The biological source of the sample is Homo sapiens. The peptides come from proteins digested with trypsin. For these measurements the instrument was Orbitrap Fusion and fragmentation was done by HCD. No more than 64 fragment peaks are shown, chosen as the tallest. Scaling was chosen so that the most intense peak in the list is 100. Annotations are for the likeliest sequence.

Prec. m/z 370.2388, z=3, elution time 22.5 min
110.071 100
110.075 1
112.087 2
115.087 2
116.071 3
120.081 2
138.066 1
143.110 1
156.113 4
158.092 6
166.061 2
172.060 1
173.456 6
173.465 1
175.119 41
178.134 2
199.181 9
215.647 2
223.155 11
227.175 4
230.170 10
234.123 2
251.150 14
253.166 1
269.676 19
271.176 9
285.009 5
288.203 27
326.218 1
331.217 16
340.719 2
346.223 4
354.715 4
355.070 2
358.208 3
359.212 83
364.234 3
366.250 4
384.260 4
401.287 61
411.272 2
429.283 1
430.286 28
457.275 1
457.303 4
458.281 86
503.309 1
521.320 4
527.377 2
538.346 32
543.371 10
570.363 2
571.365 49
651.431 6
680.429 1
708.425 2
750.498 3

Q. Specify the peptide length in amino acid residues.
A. Number of residues: 7.

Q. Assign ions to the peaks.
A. 110.071: imm. H, 458.281: b2, 359.212: b1, 401.287: y3, 571.365: b3, 175.119: y1, 538.346: y4, 430.286: a2, 288.203: y2, 269.676: y4++, 331.217: a1, 251.150: internal LH, 223.155: internal LH-CO, 230.170: cleaved tag, 543.371: a3, 199.181: internal LL-CO, 271.176: y2-NH3, 158.092: y1-NH3, 651.431: y5, 521.320: y4-NH3, 227.175: internal LL, 354.715: b4++, 384.260: y3-NH3, 364.234: p-H2O+++, 750.498: y6, 708.425: b4, 112.087: imm. R-NH3, 680.429: a4, 326.218: y5++

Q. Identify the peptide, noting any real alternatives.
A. [TMT6plex]-EVLHLLR
ID confidence: confident, 99%
Runners-up: n/a

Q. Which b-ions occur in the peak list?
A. b1, b2, b3 and b4.